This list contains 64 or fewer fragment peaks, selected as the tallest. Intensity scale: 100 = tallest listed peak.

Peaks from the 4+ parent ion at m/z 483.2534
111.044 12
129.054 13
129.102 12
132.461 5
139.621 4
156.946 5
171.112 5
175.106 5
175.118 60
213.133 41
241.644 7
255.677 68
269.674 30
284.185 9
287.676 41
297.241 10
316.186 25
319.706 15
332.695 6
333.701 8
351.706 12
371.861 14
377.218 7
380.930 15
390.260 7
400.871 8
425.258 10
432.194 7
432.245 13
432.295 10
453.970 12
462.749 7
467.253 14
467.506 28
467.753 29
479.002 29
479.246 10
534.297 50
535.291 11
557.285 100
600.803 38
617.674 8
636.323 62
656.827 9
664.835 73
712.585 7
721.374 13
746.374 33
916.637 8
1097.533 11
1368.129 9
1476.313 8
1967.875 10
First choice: RKGM(ox)LGASPNRPDSSGKR (0.90)
Mods: oxidation on M4; Monoisotopic mass: 1928.9963 Da; Precursor error: -6.1 ppm; Bonds covered: 8 of 17; From protein: Protein FAM219B (FAM219B, Q5XKK7); Protein positions: 84-101; Organism: Homo sapiens; Precursor neutral mass: 1928.984 Da
Annotated peaks:
internal-LG 171.112
y1 175.118
y10^3+ 371.861
y11^3+ 400.871
b4-CH4SO 425.258
parent-CH4SO^4+ 467.253
parent-CH4SO^4+ iso1 467.506
parent-CH4SO^4+ iso2 467.753
y5 534.297
y10^2+ 557.285
y11^2+ 600.803
y12^2+ 636.323
y13^2+ 664.835
y14^2+ 721.374
y7 746.374

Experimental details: The sample was prepared from Homo sapiens. Protease used: trypsin. The peptide ions were fragmented by HCD.